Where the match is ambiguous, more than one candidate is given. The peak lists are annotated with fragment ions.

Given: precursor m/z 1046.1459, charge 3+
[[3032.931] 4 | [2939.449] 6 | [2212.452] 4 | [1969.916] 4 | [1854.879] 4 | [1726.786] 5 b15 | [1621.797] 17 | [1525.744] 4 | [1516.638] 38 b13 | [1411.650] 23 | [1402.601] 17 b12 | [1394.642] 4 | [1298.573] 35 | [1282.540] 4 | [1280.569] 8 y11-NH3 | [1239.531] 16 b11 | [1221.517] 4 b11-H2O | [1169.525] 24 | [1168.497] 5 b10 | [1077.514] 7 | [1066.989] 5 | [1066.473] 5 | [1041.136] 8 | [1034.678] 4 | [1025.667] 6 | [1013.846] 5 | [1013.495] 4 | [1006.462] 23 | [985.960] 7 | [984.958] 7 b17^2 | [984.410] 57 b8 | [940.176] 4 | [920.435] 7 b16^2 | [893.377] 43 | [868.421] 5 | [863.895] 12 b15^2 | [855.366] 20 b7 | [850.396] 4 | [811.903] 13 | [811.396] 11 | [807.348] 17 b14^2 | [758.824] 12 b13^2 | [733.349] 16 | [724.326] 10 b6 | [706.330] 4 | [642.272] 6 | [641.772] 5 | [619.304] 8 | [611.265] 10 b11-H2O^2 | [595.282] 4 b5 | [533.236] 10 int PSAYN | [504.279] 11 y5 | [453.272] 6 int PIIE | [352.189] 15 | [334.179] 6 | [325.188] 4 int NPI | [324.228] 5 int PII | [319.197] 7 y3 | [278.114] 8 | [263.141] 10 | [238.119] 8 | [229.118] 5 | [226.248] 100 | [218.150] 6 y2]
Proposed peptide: HQDTLEMEPSAYNPIIEYLC(cam)NNGQTAK, probability 99%
Mods: carbamidomethylation on C20 | Molecular formula: C134H206N36O47S2 | Precursor error: -3.8 ppm | Bonds covered: 15 of 26 | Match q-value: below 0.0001

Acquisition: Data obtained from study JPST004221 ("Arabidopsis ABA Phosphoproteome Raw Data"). The specimen is from Arabidopsis thaliana. Cleavage enzyme: trypsin. Precursors were fragmented using HCD; instrument: Q Exactive.